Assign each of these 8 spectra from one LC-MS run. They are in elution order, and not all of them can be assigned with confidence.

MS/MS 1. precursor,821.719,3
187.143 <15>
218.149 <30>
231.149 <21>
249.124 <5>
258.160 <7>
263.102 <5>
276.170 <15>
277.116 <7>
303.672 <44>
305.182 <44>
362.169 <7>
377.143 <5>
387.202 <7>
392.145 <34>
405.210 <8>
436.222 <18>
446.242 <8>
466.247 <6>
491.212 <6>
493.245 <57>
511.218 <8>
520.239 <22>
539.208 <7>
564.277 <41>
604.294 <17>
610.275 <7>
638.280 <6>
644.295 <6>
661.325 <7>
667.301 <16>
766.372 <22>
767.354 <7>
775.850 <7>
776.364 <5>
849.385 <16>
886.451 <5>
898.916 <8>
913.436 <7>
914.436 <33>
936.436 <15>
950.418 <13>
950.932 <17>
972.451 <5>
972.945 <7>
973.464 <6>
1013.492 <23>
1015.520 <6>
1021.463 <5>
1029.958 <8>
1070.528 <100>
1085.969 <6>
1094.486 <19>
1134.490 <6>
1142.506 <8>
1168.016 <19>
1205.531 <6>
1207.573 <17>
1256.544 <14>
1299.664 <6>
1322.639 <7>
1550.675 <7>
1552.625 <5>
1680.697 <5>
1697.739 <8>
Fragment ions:
218.149 → y2
258.160 → b2-H2O
263.102 → int. DF
276.170 → b2
277.116 → int. FE
305.182 → y3
362.169 → int. DFV
377.143 → int. FND
387.202 → b3-H2O
392.145 → int. FED
405.210 → b3
436.222 → y4
491.212 → int. EDFV
493.245 → y5
520.239 → b4
539.208 → int. FEDF
564.277 → y6
604.294 → y13++
661.325 → y14++
667.301 → b5
766.372 → b6
767.354 → y16-NH3++
775.850 → y16++
849.385 → y17++
898.916 → y18++
913.436 → b7
914.436 → y10
950.418 → b17++
972.451 → y19++
972.945 → y19++ M+1
1013.492 → y11
1021.463 → y20-NH3++
1029.958 → y20++
1070.528 → y12
1085.969 → y21-NH3++
1094.486 → y21++
1142.506 → b9
1168.016 → y22++
1207.573 → y13
1256.544 → b10
1550.675 → y16
1697.739 → y17
ID: KFEDFVFNDNHGVN[Ammonia-loss]GPVAGMSAK (medium)

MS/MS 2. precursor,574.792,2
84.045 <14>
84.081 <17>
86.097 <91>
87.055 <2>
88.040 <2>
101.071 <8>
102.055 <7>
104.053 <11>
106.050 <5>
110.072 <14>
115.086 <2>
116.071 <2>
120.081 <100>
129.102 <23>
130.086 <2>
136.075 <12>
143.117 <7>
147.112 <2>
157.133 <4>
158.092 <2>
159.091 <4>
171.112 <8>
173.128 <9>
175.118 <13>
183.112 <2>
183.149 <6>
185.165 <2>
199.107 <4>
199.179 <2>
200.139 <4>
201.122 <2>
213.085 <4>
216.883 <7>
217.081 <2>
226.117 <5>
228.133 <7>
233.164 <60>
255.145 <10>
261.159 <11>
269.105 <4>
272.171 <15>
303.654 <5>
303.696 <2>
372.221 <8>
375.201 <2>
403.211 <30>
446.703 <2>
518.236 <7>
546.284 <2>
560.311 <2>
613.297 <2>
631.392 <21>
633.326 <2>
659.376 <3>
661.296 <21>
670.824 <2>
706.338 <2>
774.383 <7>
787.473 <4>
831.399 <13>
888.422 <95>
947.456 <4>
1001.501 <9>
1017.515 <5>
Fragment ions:
86.097 → imm L/I
88.040 → imm D
104.053 → imm M
120.081 → imm F
143.117 → int. LG-CO
158.092 → y1-NH3
171.112 → int. LG
175.118 → y1
228.133 → int. LGG
233.164 → a2
255.145 → y2-NH3
261.159 → b2
272.171 → y2
375.201 → b4
403.211 → y3
518.236 → y4
661.296 → y5
774.383 → y6
831.399 → y7
888.422 → y8
1001.501 → y9
ID: FLGGIE[Methyl]DMPR (fairly high)
Elemental formula: C51H81N13O15S
Explained intensity: 69%
Protein match: Small ribosomal subunit protein uS2 (rpsB, Q8DS11)
Stretches of unproven order: none

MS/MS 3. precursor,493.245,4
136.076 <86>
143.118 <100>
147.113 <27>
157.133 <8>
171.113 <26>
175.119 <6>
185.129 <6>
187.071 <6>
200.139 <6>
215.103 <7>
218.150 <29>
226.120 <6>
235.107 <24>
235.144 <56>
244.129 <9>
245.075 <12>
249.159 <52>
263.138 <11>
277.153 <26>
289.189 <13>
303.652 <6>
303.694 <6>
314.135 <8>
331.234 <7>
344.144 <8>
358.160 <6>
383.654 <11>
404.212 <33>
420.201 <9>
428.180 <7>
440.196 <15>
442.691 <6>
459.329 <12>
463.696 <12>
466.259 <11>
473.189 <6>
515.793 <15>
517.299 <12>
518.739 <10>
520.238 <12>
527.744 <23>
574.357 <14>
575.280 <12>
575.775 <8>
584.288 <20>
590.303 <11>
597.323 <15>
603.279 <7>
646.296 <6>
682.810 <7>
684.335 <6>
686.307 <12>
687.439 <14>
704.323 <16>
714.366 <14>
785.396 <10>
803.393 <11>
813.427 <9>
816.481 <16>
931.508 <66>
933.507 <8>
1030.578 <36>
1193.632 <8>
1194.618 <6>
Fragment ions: no ion series assigned
ID: unidentified

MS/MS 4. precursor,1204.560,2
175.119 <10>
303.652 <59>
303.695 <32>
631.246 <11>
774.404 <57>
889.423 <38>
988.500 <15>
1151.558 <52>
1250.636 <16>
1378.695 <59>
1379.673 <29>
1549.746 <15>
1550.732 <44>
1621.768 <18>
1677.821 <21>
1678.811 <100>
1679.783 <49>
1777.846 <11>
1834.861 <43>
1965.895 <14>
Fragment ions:
175.119 → y1
631.246 → b7
774.404 → y7
889.423 → y8
988.500 → y9
1151.558 → y10
1250.636 → y11
1378.695 → y13
1550.732 → y15
1621.768 → y16
1678.811 → y17
1777.846 → y18
1834.861 → y19
1965.895 → y20
ID: SGNPSMGVGAGN[Deamidated]GAVYVDATANLER (fairly high)
Elemental formula: C99H158N30O38S
Explained intensity: 70%
Protein match: Aldehyde-alcohol dehydrogenase (adhE, A0AAX1K2M4)
Stretches of unproven order: S1-S5, G11-N12, G13-A14, A19-E24

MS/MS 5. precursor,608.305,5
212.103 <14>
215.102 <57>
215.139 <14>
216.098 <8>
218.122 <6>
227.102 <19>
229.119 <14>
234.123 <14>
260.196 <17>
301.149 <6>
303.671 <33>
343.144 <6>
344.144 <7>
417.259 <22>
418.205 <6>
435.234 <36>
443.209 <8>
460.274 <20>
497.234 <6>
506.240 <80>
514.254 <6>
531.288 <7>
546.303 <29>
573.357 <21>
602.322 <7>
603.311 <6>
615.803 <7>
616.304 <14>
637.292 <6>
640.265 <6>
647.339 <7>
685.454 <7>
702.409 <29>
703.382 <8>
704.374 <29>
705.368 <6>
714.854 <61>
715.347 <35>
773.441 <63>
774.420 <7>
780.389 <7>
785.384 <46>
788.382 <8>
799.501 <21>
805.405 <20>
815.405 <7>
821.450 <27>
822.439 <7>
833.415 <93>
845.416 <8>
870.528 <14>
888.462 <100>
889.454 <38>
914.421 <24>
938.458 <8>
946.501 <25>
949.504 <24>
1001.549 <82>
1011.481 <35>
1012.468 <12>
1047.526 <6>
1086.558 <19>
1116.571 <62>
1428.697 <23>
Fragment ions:
218.122 → y3++
301.149 → int. NSV
343.144 → int. PNM
417.259 → b3
418.205 → y3-NH3
435.234 → y3
546.303 → b4
615.803 → b11-H2O++
616.304 → b11-NH3++
647.339 → b5
703.382 → y6-NH3
704.374 → b6
714.854 → y12++
788.382 → y13++
815.405 → b7-H2O
821.450 → y7
833.415 → b7
845.416 → y14++
938.458 → y16++
946.501 → b8
949.504 → y8
1047.526 → b9
1086.558 → y9
1428.697 → y12
ID: RFIETGEITNSVNFPNMHQTLTAPYR at M+1 (medium); RFIETGEITN[Deamidated]SVNFPNMHQTLTAPYR (very low)
Protein match: D-3-phosphoglycerate dehydrogenase (IGS65_000500, A0AAX1K2S6)

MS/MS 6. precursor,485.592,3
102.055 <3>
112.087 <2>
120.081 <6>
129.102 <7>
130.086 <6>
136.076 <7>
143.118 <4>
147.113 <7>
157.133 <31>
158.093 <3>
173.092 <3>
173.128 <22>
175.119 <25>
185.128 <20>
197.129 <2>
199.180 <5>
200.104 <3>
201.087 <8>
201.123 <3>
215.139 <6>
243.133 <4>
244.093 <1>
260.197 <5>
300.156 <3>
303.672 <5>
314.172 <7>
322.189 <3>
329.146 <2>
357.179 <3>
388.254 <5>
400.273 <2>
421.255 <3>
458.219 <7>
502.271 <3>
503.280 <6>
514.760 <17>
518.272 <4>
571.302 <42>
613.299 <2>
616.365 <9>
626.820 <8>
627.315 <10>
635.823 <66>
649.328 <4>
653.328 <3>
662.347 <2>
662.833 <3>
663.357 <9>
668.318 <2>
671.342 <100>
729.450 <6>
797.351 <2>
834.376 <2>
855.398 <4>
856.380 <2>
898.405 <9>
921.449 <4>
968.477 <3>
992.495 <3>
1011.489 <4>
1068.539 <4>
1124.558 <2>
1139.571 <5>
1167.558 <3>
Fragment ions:
102.055 → imm E
112.087 → imm R-NH3
120.081 → imm F
157.133 → a2
158.093 → y1-NH3
173.092 → int. AE-CO
175.119 → y1
185.128 → b2
197.129 → int. IT-H2O
201.087 → int. AE
215.139 → int. IT
243.133 → int. EL
303.672 → y5++
314.172 → b3
322.189 → y2
421.255 → y3
458.219 → y8++
514.760 → y9++
518.272 → y4-NH3
571.302 → y10++
626.820 → y11-H2O++
627.315 → y11-NH3++
635.823 → y11++
662.833 → y12-NH3++
663.357 → y6
671.342 → y12++
797.351 → y7-NH3
898.405 → y8-NH3
1011.489 → y9-NH3
ID: IAELITEGANVFR and a sodium ion in place of a proton (+21.982 Da), position not fixed by the fragments (fairly high)
Protein match: Pyruvate kinase (pyk, A0AAX1K3G1)

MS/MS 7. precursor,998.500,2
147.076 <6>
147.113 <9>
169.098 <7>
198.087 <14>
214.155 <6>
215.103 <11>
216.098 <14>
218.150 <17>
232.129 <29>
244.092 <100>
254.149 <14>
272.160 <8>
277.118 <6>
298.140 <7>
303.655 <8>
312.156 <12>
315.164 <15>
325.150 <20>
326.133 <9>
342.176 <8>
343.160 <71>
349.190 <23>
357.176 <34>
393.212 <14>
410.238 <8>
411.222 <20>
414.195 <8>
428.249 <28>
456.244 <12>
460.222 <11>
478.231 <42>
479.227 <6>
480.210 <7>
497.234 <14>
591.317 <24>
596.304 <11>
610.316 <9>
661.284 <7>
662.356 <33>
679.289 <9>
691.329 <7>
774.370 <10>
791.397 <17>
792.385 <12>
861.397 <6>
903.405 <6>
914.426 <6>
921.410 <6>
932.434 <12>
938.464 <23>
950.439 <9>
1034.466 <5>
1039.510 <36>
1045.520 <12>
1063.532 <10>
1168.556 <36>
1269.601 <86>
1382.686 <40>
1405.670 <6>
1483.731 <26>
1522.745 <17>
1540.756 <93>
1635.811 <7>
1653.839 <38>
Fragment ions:
147.113 → y1
215.103 → b2
216.098 → int. N[Deamidated]Q-CO
218.150 → y2
244.092 → int. N[Deamidated]Q
254.149 → int. IGT-H2O
272.160 → int. IGT
277.118 → int. FE
315.164 → a3
325.150 → b3-H2O
326.133 → b3-NH3
343.160 → b3
349.190 → y3
357.176 → int. N[Deamidated]QI
414.195 → int. N[Deamidated]QIG
428.249 → a4
456.244 → b4
460.222 → y4-H2O
478.231 → y4
591.317 → y5
596.304 → b6-H2O
662.356 → y6
774.370 → y7-NH3
791.397 → y7
938.464 → y8
1039.510 → y9
1168.556 → y10
1269.601 → y11
1382.686 → y12
1483.731 → y13
1522.745 → y14-H2O
1540.756 → y14
1653.839 → y15
ID: VN[Deamidated]QIGTLTETFEAIEMAK (fairly high)
Elemental formula: C87H142N20O31S
Explained intensity: 76%
Protein match: Enolase (eno, Q8DTS9)
Stretches of unproven order: V1-N2

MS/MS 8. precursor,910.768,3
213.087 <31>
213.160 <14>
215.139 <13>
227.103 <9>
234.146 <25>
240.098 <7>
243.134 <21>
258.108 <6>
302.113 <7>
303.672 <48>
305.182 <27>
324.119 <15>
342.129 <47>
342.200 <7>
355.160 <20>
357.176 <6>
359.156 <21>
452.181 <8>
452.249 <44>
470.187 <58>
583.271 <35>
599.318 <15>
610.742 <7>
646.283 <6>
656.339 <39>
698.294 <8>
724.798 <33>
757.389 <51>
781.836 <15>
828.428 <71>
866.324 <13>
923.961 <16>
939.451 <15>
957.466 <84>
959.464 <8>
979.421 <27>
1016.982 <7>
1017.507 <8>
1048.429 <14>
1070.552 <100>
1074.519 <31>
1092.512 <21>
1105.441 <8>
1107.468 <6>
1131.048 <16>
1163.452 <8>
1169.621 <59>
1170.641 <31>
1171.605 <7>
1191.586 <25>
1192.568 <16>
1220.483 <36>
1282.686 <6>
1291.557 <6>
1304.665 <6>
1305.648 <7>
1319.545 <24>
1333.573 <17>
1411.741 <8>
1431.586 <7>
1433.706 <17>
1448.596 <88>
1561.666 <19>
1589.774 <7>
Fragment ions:
213.087 → b2
213.160 → int. IV
215.139 → int. EI-CO
227.103 → int. PE
234.146 → y2
240.098 → int. EQ-H2O
243.134 → int. EI
258.108 → int. EQ
302.113 → int. DW
305.182 → y3
324.119 → b3-H2O
342.129 → b3
342.200 → int. VEI
355.160 → int. PEQ
357.176 → int. QID
359.156 → int. EATG
452.181 → b4-H2O
452.249 → y4
470.187 → b4
583.271 → b5
599.318 → y5
656.339 → y6
698.294 → b6
757.389 → y7
828.428 → y8
923.961 → y18++
939.451 → y9-H2O
957.466 → y9
1070.552 → y10
1074.519 → y20++
1131.048 → y21++
1163.452 → b10
1169.621 → y11
1220.483 → b11
1282.686 → y12
1291.557 → a12
1319.545 → b12
1411.741 → y13
1448.596 → b13
1561.666 → b14
ID: DPEQIDWAADGVEIVLEATGFFASK plus a sodium ion in place of a proton (+21.982 Da), site not determined (fairly high)
Protein match: Glyceraldehyde-3-phosphate dehydrogenase (gapC, Q8DVV3)

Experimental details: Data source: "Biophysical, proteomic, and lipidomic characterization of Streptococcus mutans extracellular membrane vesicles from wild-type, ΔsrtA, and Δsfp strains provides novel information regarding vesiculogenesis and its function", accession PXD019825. Sample species: Streptococcus mutans serotype C. The sample: material: cytoplasmic membrane; medium: Terleckyj defined medium; genotype: wild type. Proteolysis: trypsin. Measurements were performed with Q Exactive HF as the instrument.